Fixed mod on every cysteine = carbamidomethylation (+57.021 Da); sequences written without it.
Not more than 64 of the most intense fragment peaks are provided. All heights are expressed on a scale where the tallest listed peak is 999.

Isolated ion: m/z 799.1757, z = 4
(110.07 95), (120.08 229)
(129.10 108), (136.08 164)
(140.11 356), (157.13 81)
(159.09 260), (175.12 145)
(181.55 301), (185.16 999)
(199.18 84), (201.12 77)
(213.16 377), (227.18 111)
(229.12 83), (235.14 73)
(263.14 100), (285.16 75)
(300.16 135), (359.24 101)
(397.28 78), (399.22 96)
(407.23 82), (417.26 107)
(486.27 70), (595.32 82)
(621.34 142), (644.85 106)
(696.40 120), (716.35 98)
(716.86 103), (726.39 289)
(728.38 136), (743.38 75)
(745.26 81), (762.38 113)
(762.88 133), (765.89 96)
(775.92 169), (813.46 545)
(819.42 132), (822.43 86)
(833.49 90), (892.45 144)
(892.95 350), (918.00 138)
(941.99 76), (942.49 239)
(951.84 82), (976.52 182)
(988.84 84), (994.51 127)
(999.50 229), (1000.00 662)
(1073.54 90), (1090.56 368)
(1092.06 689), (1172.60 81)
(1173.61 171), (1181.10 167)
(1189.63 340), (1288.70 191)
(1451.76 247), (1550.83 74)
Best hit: LVEGILHAPDAGWGNLVYVVNYPK[+56.0262]DNKR (confidence 75%); alternatively LVEGILHAPDAGWGNLVYVVNYPKDNK[+56.0262]R (confidence 10%)
Measured neutral mass: 3192.674 Da
Peak annotations (first sequence):
- immonium H, 110.07
- immonium Y, 136.08
- immonium W, 159.09
- y1, 175.12
- a2, 185.16
- int(IL-CO), 199.18
- int(VE-CO), 201.12
- b2, 213.16
- int(IL), 227.18
- int(VE), 229.12
- int(VY-CO), 235.14
- int(VY), 263.14
- int(GNL), 285.16
- int(K[+56.0262]D), 300.16
- b4, 399.22
- y6^2, 407.23
- y3, 417.26
- y9^2, 595.32
- y10^2, 644.85
- y11^2, 726.39
- b15^2, 765.89
- y12^2, 775.92
- y6, 813.46
- b16^2, 822.43
- b8, 833.49
- y15^2, 918.00
- y7, 976.52
- y26^3, 994.51
- y8-NH3, 1073.54
- y8, 1090.56
- y9-NH3, 1172.60
- y20^2, 1181.10
- y9, 1189.63
- y10, 1288.70
- y11, 1451.76
- y12, 1550.83

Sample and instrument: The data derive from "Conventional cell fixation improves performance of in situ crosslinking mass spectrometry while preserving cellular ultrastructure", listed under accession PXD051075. Species in the dataset: Escherichia coli and Homo sapiens. The sample: strain: A549; material: cells; treatment: 4% formaldehyde fixation; dose: 1 mM labeling reagent; time: 30 min labeling; medium: Ham's F-12K with 10% FBS. Protease: trypsin. The fragmentation method was HCD, and the measurements were made on Orbitrap Eclipse.